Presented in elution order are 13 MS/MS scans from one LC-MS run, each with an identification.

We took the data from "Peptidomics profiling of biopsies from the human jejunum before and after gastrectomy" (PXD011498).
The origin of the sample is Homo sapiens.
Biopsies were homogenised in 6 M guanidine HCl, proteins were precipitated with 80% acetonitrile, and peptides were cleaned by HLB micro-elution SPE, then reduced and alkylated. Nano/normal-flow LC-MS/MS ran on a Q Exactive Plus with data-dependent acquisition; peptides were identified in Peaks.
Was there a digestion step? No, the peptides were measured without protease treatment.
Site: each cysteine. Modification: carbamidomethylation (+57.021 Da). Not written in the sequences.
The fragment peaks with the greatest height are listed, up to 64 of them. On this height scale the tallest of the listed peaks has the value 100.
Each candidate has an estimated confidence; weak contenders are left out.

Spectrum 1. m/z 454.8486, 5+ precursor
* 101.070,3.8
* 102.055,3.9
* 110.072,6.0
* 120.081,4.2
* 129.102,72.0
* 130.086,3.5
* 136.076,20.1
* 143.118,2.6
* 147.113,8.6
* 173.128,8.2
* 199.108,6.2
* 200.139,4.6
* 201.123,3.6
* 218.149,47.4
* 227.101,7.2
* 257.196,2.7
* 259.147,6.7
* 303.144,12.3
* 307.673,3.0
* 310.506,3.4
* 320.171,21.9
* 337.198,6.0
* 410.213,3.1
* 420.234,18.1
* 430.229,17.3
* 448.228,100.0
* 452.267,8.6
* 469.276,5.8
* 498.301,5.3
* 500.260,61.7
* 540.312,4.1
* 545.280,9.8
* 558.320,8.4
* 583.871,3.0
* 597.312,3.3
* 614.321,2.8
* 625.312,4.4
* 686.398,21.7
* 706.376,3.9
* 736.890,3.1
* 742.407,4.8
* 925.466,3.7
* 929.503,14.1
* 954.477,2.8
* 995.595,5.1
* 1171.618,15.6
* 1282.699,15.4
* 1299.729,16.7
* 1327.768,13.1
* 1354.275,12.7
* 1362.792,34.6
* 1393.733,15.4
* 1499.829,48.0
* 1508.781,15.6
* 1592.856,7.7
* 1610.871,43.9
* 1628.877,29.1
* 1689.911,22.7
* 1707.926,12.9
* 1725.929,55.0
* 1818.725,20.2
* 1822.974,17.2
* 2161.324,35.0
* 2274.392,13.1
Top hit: YRQPPESLKLEAGDKKPDAK (99%)
Stretches of unproven order: Y1-R2, S7-L8, L10-E11, A12-K15, P17-D18
Matched peaks: 448.228 b3, 129.102 y1-H2O, 1725.929 y16, 1499.829 y14, 218.149 y2, 1610.871 y15-H2O, 1628.877 y15, 320.171 b2, 136.076 immonium Y, 420.234 a3, 430.229 y4, 1822.974 y17, 1299.729 y12, 1171.618 y11, 1282.699 y12-NH3, 929.503 y9, 1707.926 y16-H2O, 303.144 b2-NH3, 545.280 b4, 147.113 y1, 558.320 y5, 227.101 PE internal, 199.108 PE-CO internal, 469.276 DKKP internal, 200.139 y2-H2O, 625.312 b5-NH3, 540.312 y5-H2O, 102.055 immonium E, 101.070 immonium Q, 201.123 y2-NH3, 130.086 y1-NH3, 310.506 y9³⁺, 954.477 b8-NH3, 257.196 KK internal

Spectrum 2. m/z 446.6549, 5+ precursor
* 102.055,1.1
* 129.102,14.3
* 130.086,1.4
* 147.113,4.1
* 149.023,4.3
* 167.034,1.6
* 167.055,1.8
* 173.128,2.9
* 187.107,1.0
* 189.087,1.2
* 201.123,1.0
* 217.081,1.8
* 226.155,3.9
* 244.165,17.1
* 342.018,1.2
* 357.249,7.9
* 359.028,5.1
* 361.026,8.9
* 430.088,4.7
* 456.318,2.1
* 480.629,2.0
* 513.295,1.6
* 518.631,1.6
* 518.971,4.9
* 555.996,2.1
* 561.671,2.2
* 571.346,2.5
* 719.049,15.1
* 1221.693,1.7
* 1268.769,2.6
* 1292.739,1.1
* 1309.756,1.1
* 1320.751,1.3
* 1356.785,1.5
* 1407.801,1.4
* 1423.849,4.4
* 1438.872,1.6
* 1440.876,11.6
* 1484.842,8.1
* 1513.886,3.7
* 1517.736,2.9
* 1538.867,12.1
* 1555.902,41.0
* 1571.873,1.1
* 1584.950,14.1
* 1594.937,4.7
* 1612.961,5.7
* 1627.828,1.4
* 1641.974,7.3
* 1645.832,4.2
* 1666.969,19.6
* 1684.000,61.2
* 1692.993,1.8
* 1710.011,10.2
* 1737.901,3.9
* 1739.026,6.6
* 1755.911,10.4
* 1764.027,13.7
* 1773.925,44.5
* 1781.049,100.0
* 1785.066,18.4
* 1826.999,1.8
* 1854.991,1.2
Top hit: KKIETRDGKLVSESSDVLPK (90%)
Stretches of unproven order: I3-V11, S12-E13
Matched peaks: 1773.925 b16, 244.165 y2, 129.102 b2²⁺, 1755.911 b16-H2O, 1484.842 b13, 357.249 y3, 147.113 y1, 226.155 y2-H2O, 1268.769 b11, 571.346 y5, 456.318 y4, 130.086 y1-NH3, 1854.991 b17-H2O, 102.055 immonium E, 1571.873 b14

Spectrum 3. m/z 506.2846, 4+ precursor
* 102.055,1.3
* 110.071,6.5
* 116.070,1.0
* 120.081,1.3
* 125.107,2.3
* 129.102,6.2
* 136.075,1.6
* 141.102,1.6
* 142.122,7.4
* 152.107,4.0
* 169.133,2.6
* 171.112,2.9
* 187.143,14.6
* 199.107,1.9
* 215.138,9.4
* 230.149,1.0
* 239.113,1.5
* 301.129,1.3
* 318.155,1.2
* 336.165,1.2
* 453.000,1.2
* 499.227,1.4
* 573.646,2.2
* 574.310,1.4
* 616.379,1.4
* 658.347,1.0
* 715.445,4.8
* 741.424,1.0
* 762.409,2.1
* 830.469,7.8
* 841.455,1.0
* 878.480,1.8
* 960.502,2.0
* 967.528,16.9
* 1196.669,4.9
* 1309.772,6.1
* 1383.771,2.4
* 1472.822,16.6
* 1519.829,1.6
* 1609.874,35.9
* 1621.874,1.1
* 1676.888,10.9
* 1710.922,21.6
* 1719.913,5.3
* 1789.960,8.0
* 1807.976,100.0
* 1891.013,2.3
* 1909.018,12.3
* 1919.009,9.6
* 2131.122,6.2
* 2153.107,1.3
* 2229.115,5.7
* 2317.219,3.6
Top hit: LTPTHYLTKHDVERLKA (99%)
Stretches of unproven order: Y6-L7, T8-K9, E13-A17
Matched peaks: 1807.976 y15, 1609.874 y13, 1710.922 y14, 967.528 y8, 1472.822 y12, 187.143 a2, 1909.018 y16, 215.138 b2, 1789.960 y15-H2O, 830.469 y7, 110.071 immonium H, 1196.669 y10, 715.445 y6, 171.112 TP-CO internal, 1891.013 y16-H2O, 199.107 TP internal, 136.075 immonium Y, 239.113 TH internal, 616.379 y5, 499.227 PTHY internal, 301.129 HY internal, 102.055 immonium E, 336.165 PTH internal, 318.155 PTH-H2O internal, 230.149 TK internal

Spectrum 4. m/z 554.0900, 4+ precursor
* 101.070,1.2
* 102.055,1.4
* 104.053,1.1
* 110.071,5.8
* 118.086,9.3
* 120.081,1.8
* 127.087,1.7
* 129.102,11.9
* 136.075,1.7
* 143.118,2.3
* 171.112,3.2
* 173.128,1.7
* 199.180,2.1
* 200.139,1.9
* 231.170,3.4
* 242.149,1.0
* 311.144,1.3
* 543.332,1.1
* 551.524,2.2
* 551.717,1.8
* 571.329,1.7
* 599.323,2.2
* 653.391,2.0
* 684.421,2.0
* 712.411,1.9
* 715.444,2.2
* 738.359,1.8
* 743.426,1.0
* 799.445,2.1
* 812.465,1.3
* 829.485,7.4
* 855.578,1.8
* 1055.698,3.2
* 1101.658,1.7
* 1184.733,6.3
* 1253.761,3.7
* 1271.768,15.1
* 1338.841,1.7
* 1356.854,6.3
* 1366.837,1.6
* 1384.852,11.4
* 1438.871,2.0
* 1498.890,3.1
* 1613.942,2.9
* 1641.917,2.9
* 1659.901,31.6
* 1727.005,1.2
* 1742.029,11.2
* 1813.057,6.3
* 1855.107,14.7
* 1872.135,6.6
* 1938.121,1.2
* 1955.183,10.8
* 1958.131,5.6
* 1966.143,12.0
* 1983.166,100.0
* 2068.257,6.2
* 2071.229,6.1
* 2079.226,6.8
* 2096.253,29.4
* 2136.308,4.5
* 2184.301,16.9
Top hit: VAAKKTKKSLESINSRLQLV (99%)
Stretches of unproven order: V1-A2, K4-K8, S9-L10, S15-R16
Matched peaks: 1983.166 b18, 2096.253 b19, 1271.768 b12, 1855.107 b17, 1966.143 b18-NH3, 1384.852 b13, 1742.029 b16, 1955.183 a18, 118.086 y1, 829.485 y7, 2079.226 b19-NH3, 1356.854 a13, 1184.733 b11, 2068.257 a19, 1253.761 b12-H2O, 231.170 y2, 171.112 b2, 1055.698 b10, 1498.890 b14, 143.118 a2, 715.444 y6, 684.421 b13-NH3²⁺, 200.139 AK internal, 855.578 b8, 1366.837 b13-H2O, 102.055 immonium E, 812.465 y7-NH3, 101.070 immonium Q, 242.149 b3

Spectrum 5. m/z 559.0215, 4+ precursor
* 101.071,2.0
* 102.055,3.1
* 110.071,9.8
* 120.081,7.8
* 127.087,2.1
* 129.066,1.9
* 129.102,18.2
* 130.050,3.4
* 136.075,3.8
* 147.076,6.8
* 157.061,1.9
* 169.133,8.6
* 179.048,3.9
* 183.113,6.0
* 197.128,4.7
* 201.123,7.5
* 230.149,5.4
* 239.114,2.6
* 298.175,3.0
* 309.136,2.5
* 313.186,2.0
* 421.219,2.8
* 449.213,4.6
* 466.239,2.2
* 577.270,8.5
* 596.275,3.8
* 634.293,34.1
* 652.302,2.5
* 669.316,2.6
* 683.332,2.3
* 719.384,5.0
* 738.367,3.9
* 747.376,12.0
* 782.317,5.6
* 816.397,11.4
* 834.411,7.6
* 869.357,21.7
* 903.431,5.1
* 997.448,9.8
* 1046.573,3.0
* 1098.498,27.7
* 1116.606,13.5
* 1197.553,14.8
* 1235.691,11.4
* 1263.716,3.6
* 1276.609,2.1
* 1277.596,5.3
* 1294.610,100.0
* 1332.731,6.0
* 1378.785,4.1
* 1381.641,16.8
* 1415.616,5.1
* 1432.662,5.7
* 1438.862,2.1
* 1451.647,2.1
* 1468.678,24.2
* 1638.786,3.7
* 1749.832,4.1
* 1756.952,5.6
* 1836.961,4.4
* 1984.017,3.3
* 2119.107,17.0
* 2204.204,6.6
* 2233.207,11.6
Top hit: EVTHQGLSSPVTKSFNRGEC (99%)
Stretches of unproven order: E1-Q5, F15-E19
Matched peaks: 1294.610 y11, 634.293 b6-H2O, 1098.498 y9, 1468.678 y13, 869.357 y7, 1381.641 y12, 1197.553 y10, 747.376 b7-H2O, 110.071 immonium H, 997.448 y8, 169.133 PV-CO internal, 577.270 b5-H2O, 120.081 immonium F, 834.411 b8-H2O, 201.123 a2, 782.317 y6, 230.149 TK internal, 1277.596 y11-NH3, 197.128 PV internal, 449.213 b4-H2O, 1749.832 y16-NH3, 179.048 y1, 1638.786 y15, 102.055 a1, 298.175 PVT internal, 239.114 TH internal, 652.302 b6, 466.239 VTHQ internal, 1451.647 y13-NH3, 1276.609 y11-H2O, 101.071 immonium Q

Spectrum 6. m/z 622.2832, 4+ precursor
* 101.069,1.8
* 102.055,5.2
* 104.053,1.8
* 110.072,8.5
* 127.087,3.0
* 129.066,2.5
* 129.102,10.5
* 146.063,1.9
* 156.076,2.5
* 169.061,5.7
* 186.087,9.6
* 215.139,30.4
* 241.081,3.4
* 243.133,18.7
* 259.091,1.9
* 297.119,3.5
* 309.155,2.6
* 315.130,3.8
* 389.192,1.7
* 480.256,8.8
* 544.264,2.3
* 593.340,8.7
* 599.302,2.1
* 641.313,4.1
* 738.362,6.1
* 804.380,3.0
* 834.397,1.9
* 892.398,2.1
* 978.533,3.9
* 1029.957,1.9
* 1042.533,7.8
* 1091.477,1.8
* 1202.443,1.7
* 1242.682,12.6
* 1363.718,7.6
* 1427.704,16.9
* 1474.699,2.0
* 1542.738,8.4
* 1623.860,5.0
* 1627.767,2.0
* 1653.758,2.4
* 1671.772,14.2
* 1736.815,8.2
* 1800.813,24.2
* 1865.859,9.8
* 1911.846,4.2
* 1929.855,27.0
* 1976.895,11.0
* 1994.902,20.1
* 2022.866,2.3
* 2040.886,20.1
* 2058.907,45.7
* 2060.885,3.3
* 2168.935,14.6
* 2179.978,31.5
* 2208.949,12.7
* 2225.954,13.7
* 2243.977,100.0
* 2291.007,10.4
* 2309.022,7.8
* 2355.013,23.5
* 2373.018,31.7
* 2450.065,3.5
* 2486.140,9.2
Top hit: LEGQEEEEDNRDSSM[Oxidation]KLSFRA (99%)
Stretches of unproven order: G3-Q4, N10-D12, S13-K16, S18-A21
Matched peaks: 2243.977 y19, 2058.907 y17, 2373.018 y20, 2179.978 y19-CH4SO, 215.139 a2, 1929.855 y16, 1800.813 y15, 2355.013 y20-H2O, 1994.902 y17-CH4SO, 2040.886 y17-H2O, 243.133 b2, 1427.704 y12, 2168.935 y18-H2O, 1671.772 y14, 2225.954 y19-H2O, 1865.859 y16-CH4SO, 186.087 GQ internal, 480.256 y4, 593.340 y5, 1542.738 y13, 1736.815 y15-CH4SO, 2309.022 y20-CH4SO, 1042.533 y9, 102.055 immonium E, 1911.846 y16-H2O, 978.533 y9-CH4SO, 315.130 EGQ internal, 297.119 EGQ-H2O internal, 241.081 EE-H2O internal, 1653.758 y14-H2O, 892.398 y15-NH3²⁺, 1029.957 y17²⁺, 259.091 EE internal, 101.069 immonium Q, 104.053 immonium M

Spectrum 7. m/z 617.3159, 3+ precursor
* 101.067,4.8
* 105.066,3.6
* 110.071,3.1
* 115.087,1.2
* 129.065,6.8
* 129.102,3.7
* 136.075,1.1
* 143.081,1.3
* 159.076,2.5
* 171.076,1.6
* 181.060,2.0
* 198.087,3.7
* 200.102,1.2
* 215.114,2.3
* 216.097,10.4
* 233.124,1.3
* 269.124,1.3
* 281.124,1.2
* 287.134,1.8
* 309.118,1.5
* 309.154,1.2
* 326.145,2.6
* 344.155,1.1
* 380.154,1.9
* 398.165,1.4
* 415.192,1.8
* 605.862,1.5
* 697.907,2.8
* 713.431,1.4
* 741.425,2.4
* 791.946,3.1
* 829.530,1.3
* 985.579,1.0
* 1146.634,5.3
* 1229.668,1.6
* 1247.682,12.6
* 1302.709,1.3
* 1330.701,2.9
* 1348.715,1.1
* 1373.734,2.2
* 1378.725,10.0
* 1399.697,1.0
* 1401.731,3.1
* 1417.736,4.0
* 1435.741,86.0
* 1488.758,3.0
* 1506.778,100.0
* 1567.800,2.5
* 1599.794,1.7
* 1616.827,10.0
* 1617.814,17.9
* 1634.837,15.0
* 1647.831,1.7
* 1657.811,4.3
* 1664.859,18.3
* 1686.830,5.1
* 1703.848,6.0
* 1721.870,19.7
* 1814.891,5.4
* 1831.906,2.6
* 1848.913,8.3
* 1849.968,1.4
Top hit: GASQAGMTGYGRPRQIIS (90%)
Stretches of unproven order: G1-A2, G9-R12, P13-S18
Matched peaks: 1506.778 y14, 1435.741 y13, 1721.870 y16, 1617.814 y15-NH3, 1634.837 y15, 1247.682 y11, 216.097 b3, 1616.827 y15-H2O, 1378.725 y12, 129.065 b2, 1703.848 y16-H2O, 1146.634 y10, 1417.736 y13-H2O, 198.087 b3-H2O, 1488.758 y14-H2O, 326.145 b4-H2O, 159.076 AS internal, 287.134 ASQ internal, 415.192 b5, 1229.668 y11-H2O, 398.165 b5-NH3, 713.431 y6, 269.124 ASQ-H2O internal, 200.102 QA internal, 344.155 b4, 136.075 immonium Y

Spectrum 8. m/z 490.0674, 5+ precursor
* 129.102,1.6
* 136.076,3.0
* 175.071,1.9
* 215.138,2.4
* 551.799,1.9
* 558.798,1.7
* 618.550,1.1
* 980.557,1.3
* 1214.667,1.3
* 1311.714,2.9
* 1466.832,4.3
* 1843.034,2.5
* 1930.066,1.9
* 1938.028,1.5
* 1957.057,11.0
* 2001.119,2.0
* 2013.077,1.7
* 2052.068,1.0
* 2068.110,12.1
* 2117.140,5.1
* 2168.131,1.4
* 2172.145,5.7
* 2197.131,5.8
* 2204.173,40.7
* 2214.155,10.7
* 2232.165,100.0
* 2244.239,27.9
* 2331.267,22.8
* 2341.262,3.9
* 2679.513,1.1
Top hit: DSSRASLTRVHRQAYARLYPV (90%)
Stretches of unproven order: S3-R4, L7-Y19, P20-V21
Matched peaks: 2232.165 b19, 2204.173 a19, 2244.239 y19, 2331.267 y20, 2214.155 b19-H2O, 136.076 immonium Y, 1843.034 y15, 215.138 y2, 2001.119 y17, 1930.066 y16, 175.071 a2, 2052.068 b18-NH3

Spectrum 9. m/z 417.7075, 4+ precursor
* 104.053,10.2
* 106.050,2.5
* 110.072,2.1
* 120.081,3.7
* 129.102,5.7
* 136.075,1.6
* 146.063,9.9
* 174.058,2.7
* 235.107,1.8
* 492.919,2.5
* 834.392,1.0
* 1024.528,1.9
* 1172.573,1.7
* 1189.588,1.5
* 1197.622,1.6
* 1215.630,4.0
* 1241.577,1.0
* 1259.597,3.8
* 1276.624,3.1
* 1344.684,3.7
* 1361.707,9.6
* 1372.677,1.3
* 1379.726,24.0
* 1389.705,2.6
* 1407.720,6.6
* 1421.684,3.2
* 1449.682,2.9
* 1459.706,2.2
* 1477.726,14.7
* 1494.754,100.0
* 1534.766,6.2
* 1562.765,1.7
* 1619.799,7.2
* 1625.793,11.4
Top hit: [Acetyl]-MDFSRRSFHRSLS (90%)
Stretches of unproven order: F3-S11
Matched peaks: 1494.754 y12, 1379.726 y11, 1477.726 y12-NH3, 104.053 immonium M, 146.063 a1, 1361.707 y11-H2O, 1534.766 a12, 1215.630 y10-NH3, 120.081 immonium F, 1421.684 a11, 1449.682 b11, 174.058 b1, 106.050 y1, 110.072 immonium H, 235.107 FS internal, 1562.765 b12

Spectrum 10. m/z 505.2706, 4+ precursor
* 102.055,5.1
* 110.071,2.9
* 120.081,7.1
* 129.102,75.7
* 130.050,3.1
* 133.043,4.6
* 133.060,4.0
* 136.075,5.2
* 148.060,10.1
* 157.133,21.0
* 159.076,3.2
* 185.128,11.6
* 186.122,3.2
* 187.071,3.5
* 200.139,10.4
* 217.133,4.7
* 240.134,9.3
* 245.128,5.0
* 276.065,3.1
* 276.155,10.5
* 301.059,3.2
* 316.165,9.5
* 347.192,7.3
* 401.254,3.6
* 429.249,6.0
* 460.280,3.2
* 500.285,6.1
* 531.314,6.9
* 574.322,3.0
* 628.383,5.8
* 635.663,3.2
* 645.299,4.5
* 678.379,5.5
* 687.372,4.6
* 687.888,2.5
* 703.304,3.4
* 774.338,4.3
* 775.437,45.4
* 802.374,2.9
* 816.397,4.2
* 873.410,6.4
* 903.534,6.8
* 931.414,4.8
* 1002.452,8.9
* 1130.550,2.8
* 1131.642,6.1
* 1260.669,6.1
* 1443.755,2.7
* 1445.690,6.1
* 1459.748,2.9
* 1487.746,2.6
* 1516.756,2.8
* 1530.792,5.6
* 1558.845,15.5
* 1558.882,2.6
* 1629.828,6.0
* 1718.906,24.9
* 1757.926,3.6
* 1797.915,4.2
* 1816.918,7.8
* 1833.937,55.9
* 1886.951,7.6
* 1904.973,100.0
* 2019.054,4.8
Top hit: IADCGKIEVEKPFAIAKE (99%)
Stretches of unproven order: G5-K6, V9-E10
Matched peaks: 1904.973 y17, 1833.937 y16, 775.437 y7, 1718.906 y15, 157.133 a2, 185.128 b2, 276.155 y2, 200.139 AK internal, 148.060 y1, 316.165 PFA internal, 1816.918 y16-NH3, 1886.951 y17-H2O, 347.192 y3, 120.081 immonium F, 531.314 y5, 903.534 y8, 500.285 PFAIA internal, 1131.642 y10, 1260.669 y11, 429.249 PFAI internal, 628.383 PFAIAK internal, 678.379 y6, 102.055 immonium E, 245.128 PF internal, 217.133 PF-CO internal, 133.043 immonium C(cam), 645.299 b6, 187.071 AD internal, 635.663 y17³⁺, 186.122 GK internal, 460.280 y4, 159.076 AD-CO internal, 276.065 DC internal, 130.050 y1-H2O, 1487.746 b13, 1558.882 y14

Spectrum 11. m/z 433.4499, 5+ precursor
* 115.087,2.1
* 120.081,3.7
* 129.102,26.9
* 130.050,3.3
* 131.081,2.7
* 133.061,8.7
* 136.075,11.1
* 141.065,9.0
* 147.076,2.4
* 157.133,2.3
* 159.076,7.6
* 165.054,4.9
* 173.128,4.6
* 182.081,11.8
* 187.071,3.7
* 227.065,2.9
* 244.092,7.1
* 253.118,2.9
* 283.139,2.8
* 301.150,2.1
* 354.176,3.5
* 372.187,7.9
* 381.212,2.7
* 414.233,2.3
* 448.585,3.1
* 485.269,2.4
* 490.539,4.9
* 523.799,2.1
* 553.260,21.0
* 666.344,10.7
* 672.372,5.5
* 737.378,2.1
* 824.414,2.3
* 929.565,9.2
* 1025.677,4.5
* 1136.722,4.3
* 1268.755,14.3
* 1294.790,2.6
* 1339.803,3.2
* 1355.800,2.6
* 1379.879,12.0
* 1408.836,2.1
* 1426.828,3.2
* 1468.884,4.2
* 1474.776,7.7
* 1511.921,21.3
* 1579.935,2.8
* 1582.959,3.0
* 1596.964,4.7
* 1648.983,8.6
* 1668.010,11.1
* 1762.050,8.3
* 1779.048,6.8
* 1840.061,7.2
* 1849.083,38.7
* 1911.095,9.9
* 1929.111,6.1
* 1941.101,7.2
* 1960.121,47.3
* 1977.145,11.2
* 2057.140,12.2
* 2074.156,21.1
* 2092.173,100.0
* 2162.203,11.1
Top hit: ADQSIKVRISLKSALGDKAY (99%)
Stretches of unproven order: K6-K12, G16-D17
Matched peaks: 2092.173 y19, 1960.121 y18-NH3, 1849.083 y17, 2074.156 y19-H2O, 553.260 y5, 182.081 y1, 1977.145 y18, 136.075 immonium Y, 666.344 y6, 1911.095 b18, 1648.983 y15, 1762.050 y16, 372.187 GDKA internal, 159.076 a2, 244.092 DQ internal, 187.071 b2, 1426.828 b13, 1339.803 b12, 253.118 y2, 381.212 y3, 414.233 LGDK internal, 824.414 y8, 737.378 y7, 1408.836 b13-H2O, 301.150 GDK internal

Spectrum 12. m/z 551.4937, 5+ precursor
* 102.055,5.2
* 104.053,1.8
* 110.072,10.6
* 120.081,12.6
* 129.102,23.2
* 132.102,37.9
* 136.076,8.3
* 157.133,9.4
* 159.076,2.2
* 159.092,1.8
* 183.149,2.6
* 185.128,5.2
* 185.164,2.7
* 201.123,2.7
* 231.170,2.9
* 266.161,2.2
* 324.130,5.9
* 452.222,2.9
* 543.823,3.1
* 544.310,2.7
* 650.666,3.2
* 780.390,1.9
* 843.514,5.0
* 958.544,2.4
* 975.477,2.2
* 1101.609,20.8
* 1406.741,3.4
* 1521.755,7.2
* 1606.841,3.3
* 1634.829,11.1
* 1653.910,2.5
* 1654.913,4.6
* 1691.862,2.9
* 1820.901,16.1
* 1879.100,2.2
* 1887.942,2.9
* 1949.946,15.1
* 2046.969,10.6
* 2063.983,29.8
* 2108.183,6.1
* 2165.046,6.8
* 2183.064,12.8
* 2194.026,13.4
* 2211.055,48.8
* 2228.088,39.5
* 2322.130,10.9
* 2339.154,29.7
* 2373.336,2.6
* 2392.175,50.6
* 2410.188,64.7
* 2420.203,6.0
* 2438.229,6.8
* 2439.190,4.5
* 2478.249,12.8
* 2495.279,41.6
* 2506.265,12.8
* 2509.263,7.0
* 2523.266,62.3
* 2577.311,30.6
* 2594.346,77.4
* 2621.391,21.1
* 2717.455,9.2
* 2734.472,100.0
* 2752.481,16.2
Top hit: DAHKSEVAHRFKDLGEENFKALVL (99%)
Stretches of unproven order: D1-H3, S5-D13
Matched peaks: 2410.188 b21, 2523.266 b22, 2392.175 b21-H2O, 2211.055 b19, 2495.279 a22, 132.102 y1, 2063.983 b18, 2339.154 b20, 2621.391 y23-NH3, 1820.901 b16, 1949.946 b17, 2194.026 b19-NH3, 2506.265 b22-NH3, 2183.064 a19, 120.081 immonium F, 1634.829 b14, 2322.130 b20-NH3, 110.072 immonium H, 2046.969 b18-NH3, 157.133 AL-CO internal, 1521.755 b13, 324.130 b3, 185.128 AL internal, 102.055 immonium E, 1606.841 a14, 231.170 y2, 1691.862 b15, 452.222 b4, 266.161 HK internal, 159.076 a2, 780.390 b20³⁺

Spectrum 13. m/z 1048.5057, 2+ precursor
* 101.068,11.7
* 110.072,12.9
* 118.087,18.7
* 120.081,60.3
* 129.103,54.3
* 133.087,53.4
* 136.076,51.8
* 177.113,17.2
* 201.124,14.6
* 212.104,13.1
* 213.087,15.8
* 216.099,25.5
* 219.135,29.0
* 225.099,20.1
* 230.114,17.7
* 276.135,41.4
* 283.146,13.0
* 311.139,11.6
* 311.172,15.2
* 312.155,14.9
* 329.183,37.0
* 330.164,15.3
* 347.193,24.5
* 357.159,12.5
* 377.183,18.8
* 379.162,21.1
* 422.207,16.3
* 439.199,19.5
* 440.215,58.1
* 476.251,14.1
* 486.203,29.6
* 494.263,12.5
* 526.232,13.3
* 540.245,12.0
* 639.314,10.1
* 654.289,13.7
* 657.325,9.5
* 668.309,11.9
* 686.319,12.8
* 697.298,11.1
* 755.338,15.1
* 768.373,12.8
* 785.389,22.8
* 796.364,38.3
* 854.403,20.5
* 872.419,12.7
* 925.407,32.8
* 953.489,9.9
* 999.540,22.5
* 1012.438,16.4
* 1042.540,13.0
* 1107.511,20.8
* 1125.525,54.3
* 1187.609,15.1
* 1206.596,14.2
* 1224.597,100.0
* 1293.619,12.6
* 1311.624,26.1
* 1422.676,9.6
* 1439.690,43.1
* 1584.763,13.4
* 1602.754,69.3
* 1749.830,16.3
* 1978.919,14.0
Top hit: [Gln->pyro-Glu]-QAKEPCVESLVSQYFQTV (99%)
Stretches of unproven order: Q1-K3, P5-C6
Matched peaks: 1224.597 b11, 1602.754 b14, 120.081 immonium F, 440.215 b4, 1125.525 b10, 136.076 immonium Y, 1439.690 b13, 276.135 FQ internal, 796.364 b7, 329.183 y3-H2O, 925.407 b8, 486.203 EPCV internal, 219.135 y2, 1311.624 b12, 216.099 SQ internal, 347.193 y3, 785.389 y6, 379.162 SQY internal, 1107.511 b10-H2O, 854.403 y7-H2O, 439.199 QYF internal, 377.183 FQT internal, 118.087 y1, 230.114 QT internal, 1012.438 b9, 422.207 b4-H2O, 1749.830 b15, 330.164 y3-NH3, 311.172 b3, 201.124 y2-H2O, 1206.596 b11-H2O, 476.251 y4-H2O, 1978.919 b17, 1584.763 b14-H2O, 526.232 SQYF internal, 212.104 QT-H2O internal, 283.146 YF-CO internal, 686.319 PCVESL internal, 768.373 a7, 872.419 y7, 1293.619 b12-H2O, 357.159 PCV internal, 494.263 y4, 540.245 YFQT internal, 311.139 YF internal, 697.298 b6, 639.314 y5-H2O, 953.489 y8-H2O, 1422.676 b13-NH3, 657.325 y5